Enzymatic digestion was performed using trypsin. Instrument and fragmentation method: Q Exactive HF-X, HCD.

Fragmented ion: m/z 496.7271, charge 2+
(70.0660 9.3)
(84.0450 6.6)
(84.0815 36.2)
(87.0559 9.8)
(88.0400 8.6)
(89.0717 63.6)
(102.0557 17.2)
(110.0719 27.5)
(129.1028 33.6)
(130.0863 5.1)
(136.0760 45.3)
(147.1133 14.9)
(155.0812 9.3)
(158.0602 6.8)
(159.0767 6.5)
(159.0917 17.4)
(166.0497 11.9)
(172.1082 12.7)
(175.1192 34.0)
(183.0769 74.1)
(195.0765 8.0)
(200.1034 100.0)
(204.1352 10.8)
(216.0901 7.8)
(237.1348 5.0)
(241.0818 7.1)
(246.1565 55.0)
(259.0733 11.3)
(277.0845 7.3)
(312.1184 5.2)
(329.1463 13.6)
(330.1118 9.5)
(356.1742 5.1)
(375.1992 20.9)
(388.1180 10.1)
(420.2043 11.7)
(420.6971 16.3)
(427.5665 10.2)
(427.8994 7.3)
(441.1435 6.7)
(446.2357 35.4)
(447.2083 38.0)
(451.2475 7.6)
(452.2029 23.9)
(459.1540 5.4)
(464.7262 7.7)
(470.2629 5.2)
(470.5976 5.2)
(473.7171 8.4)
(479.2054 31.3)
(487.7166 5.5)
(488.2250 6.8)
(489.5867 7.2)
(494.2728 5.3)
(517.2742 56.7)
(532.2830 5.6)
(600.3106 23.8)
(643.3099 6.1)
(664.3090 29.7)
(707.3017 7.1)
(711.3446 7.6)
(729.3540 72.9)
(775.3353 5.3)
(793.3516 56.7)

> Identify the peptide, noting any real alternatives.
AQEM[Oxidation]AAEAR 99%

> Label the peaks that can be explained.
mz,ion
175.1192,y1 +R
246.1565,y2 +A
375.1992,y3 +E
446.2357,y4 +A
517.2742,y5 +A
664.3090,y6 +M[Oxidation]
793.3516,y7 +E
200.1034,b2 +AQ
329.1463,b3 +E
600.3106,y6-CH4SO
729.3540,y7-CH4SO
775.3353,y7-H2O
452.2029,y8-H2O++
183.0769,b2-NH3
312.1184,b3-NH3
459.1540,b4-NH3
172.1082,a2
464.7262,p-CH4SO++
259.0733,int EM[Oxidation]-H2O
277.0845,int EM[Oxidation]
84.0450,immonium E-H2O
102.0557,immonium E